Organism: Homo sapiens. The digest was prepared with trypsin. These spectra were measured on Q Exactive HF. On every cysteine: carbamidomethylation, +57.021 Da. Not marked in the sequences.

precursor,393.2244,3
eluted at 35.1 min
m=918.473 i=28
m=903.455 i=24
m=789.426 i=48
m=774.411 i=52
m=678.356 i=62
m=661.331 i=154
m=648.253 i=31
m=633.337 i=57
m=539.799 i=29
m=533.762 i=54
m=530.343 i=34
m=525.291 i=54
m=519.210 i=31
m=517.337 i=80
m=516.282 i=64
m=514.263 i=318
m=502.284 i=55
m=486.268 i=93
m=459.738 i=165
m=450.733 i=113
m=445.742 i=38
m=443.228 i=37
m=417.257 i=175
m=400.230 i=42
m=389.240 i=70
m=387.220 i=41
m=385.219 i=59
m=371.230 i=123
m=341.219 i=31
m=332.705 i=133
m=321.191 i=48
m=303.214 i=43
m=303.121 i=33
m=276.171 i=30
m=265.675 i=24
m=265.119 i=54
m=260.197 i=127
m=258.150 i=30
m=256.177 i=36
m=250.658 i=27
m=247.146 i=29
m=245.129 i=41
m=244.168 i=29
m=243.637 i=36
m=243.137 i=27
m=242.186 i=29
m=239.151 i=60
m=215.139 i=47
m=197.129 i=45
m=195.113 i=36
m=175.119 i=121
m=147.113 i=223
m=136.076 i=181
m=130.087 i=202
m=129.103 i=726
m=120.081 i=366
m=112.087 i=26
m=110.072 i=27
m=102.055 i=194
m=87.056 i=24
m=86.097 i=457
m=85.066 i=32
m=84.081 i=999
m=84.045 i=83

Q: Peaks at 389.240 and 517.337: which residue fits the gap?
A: Between the peaks lies a gap of 128.097, matching lysine (K), for which the residue mass is 128.095.

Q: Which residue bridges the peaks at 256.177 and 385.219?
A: The gap amounts to 129.042; the matching residue is glutamate (E) at residue mass 129.043.

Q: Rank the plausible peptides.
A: VREEFKELK
ID confidence: 0.99
Alternatives: nothing close

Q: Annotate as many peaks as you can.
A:
- immonium E-H2O, 84.05
- immonium K-NH3, 84.08
- immonium L/I, 86.10
- immonium E, 102.06
- immonium R-NH3, 112.09
- immonium F, 120.08
- y1-H2O, 129.10
- y1-NH3, 130.09
- y1, 147.11
- int EL-CO, 215.14
- b2-NH3, 239.15
- y2-H2O, 242.19
- int EL, 243.14
- y4-NH3++, 250.66
- b2, 256.18
- y2, 260.20
- int FK, 276.17
- y5++, 332.71
- y3-H2O, 371.23
- b3, 385.22
- prec-H2O+++, 387.22
- y3, 389.24
- b7-H2O++, 450.73
- b7++, 459.74
- a4, 486.27
- b4, 514.26
- b8++, 516.28
- y4, 517.34
- y8++, 539.80
- a5, 633.34
- b5, 661.33
- b6, 789.43
- b7, 918.47

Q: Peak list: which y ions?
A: y1, y2, y3, y4, y5 and y8.

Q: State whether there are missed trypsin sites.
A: The peptide has 2, after R2 and K6.